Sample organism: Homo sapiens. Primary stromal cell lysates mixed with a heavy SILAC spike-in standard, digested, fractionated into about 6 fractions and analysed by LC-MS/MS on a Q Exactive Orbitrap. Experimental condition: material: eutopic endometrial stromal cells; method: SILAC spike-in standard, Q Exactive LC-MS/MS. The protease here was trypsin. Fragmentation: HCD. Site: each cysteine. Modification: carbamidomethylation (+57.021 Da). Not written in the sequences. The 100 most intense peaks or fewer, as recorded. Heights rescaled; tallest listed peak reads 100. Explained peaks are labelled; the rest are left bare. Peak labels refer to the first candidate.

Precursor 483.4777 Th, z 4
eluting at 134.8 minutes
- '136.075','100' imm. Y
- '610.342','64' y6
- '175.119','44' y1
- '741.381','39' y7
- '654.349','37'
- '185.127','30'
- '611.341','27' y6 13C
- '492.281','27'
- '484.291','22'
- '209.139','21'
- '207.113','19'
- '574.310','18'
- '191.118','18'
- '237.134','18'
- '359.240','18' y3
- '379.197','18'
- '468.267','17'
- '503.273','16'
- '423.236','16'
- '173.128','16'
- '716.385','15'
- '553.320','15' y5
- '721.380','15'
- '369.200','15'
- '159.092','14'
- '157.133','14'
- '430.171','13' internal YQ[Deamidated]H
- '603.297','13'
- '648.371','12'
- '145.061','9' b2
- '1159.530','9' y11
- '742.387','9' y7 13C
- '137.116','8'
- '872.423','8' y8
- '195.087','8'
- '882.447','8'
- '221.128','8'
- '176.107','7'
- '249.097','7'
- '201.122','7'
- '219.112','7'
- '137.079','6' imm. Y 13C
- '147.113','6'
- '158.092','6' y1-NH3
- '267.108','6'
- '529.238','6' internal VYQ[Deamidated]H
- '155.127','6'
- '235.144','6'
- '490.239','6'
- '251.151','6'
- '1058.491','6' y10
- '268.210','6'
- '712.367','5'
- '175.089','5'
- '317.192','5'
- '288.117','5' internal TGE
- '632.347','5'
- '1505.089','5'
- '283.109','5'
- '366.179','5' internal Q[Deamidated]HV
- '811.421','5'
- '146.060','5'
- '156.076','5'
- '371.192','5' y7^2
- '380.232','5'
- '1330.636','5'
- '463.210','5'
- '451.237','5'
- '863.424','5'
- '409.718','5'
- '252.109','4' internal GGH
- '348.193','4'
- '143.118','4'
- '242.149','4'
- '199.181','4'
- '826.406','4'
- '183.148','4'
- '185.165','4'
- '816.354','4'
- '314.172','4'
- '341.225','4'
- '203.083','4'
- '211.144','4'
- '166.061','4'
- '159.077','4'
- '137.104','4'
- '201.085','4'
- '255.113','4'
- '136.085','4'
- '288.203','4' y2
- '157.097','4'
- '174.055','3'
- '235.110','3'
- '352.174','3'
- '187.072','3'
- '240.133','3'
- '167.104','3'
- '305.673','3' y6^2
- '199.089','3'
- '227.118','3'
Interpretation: SGVYQ[Deamidated]HVTGEMMGGHAIR, probability 0.95
Modifications: deamidation on Q5
Formula: C81H127N25O26S2
Precursor mass error: -0.4 ppm
Bond coverage: 10 of 17
From protein: Cathepsin B (CTSB, P07858)
Location: 264-281
Taxon: Homo sapiens
Measured neutral mass: 1929.882 Da